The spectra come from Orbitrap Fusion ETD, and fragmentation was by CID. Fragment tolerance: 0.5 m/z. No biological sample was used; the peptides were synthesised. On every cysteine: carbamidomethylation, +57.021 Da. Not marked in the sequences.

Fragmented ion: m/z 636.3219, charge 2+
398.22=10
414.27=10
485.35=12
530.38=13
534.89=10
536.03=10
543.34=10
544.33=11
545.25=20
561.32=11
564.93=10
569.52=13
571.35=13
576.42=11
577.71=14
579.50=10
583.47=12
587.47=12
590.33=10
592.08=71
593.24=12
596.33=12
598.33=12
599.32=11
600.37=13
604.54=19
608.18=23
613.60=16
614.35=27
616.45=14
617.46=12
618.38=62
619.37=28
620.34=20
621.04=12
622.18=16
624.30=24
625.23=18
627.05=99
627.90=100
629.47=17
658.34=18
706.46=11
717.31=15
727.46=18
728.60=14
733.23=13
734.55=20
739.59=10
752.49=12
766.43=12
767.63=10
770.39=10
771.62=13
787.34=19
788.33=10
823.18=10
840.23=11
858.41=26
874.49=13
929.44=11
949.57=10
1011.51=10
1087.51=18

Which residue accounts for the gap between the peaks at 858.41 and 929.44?
The two peaks differ by 71.03; this matches alanine (A), residue mass 71.04.

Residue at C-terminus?
Alanine, A.

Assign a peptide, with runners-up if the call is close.
AISAAAEIFHGNA (99%)

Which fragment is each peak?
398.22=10 [y4]
414.27=10 [b5]
485.35=12 [b6]
530.38=13 [none]
534.89=10 [none]
536.03=10 [none]
543.34=10 [none]
544.33=11 [none]
545.25=20 [y5]
561.32=11 [none]
564.93=10 [none]
569.52=13 [none]
571.35=13 [none]
576.42=11 [none]
577.71=14 [none]
579.50=10 [none]
583.47=12 [none]
587.47=12 [none]
590.33=10 [none]
592.08=71 [b12^2 or y12-H2O^2]
593.24=12 [none]
596.33=12 [b7-H2O]
598.33=12 [none]
599.32=11 [none]
600.37=13 [none]
604.54=19 [none]
608.18=23 [none]
613.60=16 [none]
614.35=27 [b7]
616.45=14 [none]
617.46=12 [none]
618.38=62 [none]
619.37=28 [none]
620.34=20 [none]
621.04=12 [none]
622.18=16 [none]
624.30=24 [none]
625.23=18 [none]
627.05=99 [p-H2O^2]
627.90=100 [none]
629.47=17 [none]
658.34=18 [y6]
706.46=11 [none]
717.31=15 [none]
727.46=18 [b8]
728.60=14 [none]
733.23=13 [none]
734.55=20 [none]
739.59=10 [none]
752.49=12 [none]
766.43=12 [none]
767.63=10 [none]
770.39=10 [y7-NH3]
771.62=13 [none]
787.34=19 [y7]
788.33=10 [y7+i]
823.18=10 [none]
840.23=11 [none]
858.41=26 [y8]
874.49=13 [b9]
929.44=11 [y9]
949.57=10 [none]
1011.51=10 [b10]
1087.51=18 [y11]

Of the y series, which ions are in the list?
y4, y5, y6, y7, y8, y9 and y11.

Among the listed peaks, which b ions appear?
b5, b6, b7, b8, b9 and b10.

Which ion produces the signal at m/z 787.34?
The peak at m/z 787.34 belongs to y7, i.e. the last 7 residues (EIFHGNA), charge 1+.